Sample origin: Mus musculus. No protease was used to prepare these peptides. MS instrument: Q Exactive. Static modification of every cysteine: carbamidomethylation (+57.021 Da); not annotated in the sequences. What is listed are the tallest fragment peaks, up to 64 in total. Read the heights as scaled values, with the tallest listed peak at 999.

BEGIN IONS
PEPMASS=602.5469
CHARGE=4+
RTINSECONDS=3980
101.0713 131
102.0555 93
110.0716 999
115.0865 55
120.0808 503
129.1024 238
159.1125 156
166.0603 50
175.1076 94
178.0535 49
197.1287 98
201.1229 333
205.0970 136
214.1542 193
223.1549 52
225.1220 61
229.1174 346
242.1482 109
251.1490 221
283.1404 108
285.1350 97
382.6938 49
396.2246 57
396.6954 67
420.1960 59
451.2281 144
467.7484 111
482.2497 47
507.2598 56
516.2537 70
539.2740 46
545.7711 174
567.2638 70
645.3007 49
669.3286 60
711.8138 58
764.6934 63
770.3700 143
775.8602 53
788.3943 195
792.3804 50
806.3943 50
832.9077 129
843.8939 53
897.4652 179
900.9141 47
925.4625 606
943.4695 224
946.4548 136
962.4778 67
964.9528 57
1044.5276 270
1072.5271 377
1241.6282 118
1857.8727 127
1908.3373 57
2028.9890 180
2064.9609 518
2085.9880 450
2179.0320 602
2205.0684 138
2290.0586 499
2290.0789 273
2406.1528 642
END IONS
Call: VELHKDGEEEARQVAAEHGFGV (90%)
Modified residues: none
Molecular formula: C103H159N31O36
Mass error: +0.9 ppm
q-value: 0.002
From protein: Neuroendocrine convertase 2 (Pcsk2, P21661)
Residues: 35-56
Taxon: Mus musculus
Observed mass: 2406.158 Da
Residues the ladder does not order: V1-E2, L3-H4, D6-E10, A11-A16
Assigned peaks: 175.11 -> y2, 516.25 -> y5, 645.30 -> y6, 1241.63 -> y12, 900.91 -> y17(2+), 964.95 -> y18(2+), 2179.03 -> y20, 229.12 -> b2, 946.45 -> b17(2+), 2028.99 -> b18, 2085.99 -> b19, 2290.08 -> b21, 201.12 -> a2, 242.15 -> internal-VAA, 101.07 -> immonium Q, 102.06 -> immonium E, 110.07 -> immonium H, 120.08 -> immonium F